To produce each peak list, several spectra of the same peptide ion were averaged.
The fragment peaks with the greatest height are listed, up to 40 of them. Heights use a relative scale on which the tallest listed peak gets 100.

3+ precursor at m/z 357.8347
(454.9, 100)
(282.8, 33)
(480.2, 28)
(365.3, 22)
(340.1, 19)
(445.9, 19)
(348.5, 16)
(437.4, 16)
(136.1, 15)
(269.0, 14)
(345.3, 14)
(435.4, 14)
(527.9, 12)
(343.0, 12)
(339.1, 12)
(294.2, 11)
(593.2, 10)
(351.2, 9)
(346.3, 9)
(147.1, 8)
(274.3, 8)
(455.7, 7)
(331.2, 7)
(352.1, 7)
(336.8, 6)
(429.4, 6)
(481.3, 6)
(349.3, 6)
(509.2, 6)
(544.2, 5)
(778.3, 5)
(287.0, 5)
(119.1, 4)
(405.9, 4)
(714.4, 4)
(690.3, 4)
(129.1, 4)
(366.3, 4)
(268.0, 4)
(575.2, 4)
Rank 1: YGHAYDAFK, confident, 99%
Mods: none
Chemical formula: C51H66N12O14
Monoisotopic mass: 1070.4821 Da
Intensity explained: 52%
Bonds covered: 6 of 8
Species: Schizosaccharomyces pombe
Residues whose order the peaks leave open: G2-H3, A4-Y5
Interpreted peaks:
129.1 y(1)-H2O
136.1 immonium Y
147.1 y(1)
294.2 y(2)
340.1 b(3)-H2O
345.3 b(6)-H2O++
365.3 y(3)
366.3 y(3) 13C
445.9 y(8)-H2O++
454.9 y(8)++
480.2 y(4)
481.3 y(4) 13C
714.4 y(6)
778.3 b(7)

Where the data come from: Sample source (organism): Schizosaccharomyces pombe. The peptide ions were fragmented by CID. Fragments were measured at unit resolution, so match them within 0.5 m/z.